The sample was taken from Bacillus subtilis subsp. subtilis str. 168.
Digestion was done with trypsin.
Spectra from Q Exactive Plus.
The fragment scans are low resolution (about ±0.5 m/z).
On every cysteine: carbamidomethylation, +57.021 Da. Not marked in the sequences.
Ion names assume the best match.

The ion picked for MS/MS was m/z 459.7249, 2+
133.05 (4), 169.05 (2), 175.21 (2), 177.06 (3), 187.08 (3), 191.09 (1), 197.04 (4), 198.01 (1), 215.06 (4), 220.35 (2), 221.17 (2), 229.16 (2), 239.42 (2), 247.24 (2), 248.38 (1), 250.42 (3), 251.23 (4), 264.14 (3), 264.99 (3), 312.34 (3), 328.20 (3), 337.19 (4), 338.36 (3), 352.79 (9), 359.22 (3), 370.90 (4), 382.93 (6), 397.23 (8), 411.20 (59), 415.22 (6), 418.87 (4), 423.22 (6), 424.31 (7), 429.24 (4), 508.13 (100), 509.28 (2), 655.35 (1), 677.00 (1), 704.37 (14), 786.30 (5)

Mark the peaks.
133.05 -> y1, 264.14 -> y2, 508.13 -> y4, 704.37 -> y6, 215.06 -> b2, 312.34 -> b3, 655.35 -> b6, 786.30 -> b7, 197.04 -> b2-H2O, 187.08 -> a2, 411.20 -> y3 or b4, 509.28 -> y4 iso1

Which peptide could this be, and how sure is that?
TLPVPM[+15.9949]MN, probability 0.98